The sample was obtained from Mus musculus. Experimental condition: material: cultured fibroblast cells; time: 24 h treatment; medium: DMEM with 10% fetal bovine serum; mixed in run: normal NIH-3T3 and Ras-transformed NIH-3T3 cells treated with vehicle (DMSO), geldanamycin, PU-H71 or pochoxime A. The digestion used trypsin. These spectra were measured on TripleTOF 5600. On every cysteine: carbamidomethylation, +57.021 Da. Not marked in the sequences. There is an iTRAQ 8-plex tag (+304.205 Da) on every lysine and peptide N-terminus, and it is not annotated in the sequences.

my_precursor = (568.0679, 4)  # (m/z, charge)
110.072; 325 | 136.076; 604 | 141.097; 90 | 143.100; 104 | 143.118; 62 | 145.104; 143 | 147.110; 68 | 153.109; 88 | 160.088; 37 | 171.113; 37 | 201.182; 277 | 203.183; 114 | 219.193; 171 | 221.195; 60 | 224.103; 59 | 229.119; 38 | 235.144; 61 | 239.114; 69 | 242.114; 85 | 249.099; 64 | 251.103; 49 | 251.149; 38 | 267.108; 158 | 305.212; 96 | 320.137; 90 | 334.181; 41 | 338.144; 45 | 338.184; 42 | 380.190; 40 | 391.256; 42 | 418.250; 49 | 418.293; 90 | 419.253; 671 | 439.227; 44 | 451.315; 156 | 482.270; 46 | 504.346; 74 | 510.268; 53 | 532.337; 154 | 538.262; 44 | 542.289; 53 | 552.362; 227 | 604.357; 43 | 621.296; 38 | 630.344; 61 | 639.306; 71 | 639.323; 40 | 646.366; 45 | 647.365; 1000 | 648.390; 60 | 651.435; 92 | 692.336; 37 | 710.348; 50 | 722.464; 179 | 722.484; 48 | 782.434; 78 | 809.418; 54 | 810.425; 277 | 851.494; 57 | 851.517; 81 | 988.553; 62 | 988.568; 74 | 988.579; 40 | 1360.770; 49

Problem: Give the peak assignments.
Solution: y_1 +K = 451.315, y_2 +T = 552.362, y_3 +V = 651.435, y_4 +A = 722.464, y_5 +E = 851.517, y_6 +H = 988.568, y_10 = 1360.770, b_1 +N = 419.253, b_2 +L = 532.337, b_3 +D = 647.365, b_4 +Y = 810.425, b_3-NH3 = 630.344, a_1 = 391.256, a_2 = 504.346, a_4 = 782.434, int(VA-CO) = 143.118, int(VA) = 171.113, int(LD) = 229.119, int(HE-CO) = 239.114, int(HE-H2O) = 249.099, int(IH) = 251.149, int(HE) = 267.108, int(HEA) = 338.144, int(SIH) = 338.184, int(IHE) = 380.190, int(TSIH) = 439.227, imm(H) = 110.072, imm(Y) = 136.076, cleaved tag = 305.212

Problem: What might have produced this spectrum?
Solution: NLDYVATSIHEAVTK - 99%

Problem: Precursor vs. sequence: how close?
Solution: From the calculated m/z, 568.0717, an error of -6.6 ppm follows.

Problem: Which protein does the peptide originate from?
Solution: Aspartate aminotransferase, cytoplasmic (Got1, P05201), residues 397 to 411.

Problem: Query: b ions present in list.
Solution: b1, b2, b3 and b4.